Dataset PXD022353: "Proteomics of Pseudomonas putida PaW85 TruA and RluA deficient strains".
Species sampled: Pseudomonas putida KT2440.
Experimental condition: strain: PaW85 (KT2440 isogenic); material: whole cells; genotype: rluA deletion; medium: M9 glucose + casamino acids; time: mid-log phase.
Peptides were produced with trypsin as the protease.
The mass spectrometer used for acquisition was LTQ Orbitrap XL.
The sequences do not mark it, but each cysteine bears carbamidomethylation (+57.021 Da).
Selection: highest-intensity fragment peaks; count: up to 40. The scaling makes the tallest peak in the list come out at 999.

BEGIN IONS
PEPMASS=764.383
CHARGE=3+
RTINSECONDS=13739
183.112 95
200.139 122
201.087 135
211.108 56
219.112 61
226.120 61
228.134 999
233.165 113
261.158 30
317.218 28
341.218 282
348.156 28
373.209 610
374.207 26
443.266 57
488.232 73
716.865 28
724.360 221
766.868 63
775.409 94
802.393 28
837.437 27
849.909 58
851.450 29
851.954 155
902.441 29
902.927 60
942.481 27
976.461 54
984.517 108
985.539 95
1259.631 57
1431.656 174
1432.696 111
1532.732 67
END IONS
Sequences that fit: {"INLFAEATGDFQFIHVDPEK": 0.99}
Modifications: none
Elemental formula: C106H155N25O32
Calculated mass: 2290.1270 Da
Matched intensity: 73%
Backbone bonds with an ion: 10 of 19
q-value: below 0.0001
Protein: MaoC domain protein (PP_4817, Q88DK8)
Position in protein: 30-49
Protein's organism: Pseudomonas putida
Observed mass: 2290.127 Da
Residues whose order the peaks leave open: I1-N2, F4-E6, T8-D10, F11-Q12, H15-V16, P18-K20
Annotated peaks: a2 = 200.139, int AE = 201.087, b2-17 = 211.108, int FA = 219.112, b2 = 228.134, int LF-28 = 233.165, int LF = 261.158, b3 = 341.218, int FAE = 348.156, y3 = 373.209, y4 = 488.232, y6 = 724.360, y13^2 = 766.868, y14^2 = 802.393, y7 = 837.437, b16^2 = 902.441, y8 = 984.517, y10 = 1259.631, y13 = 1532.732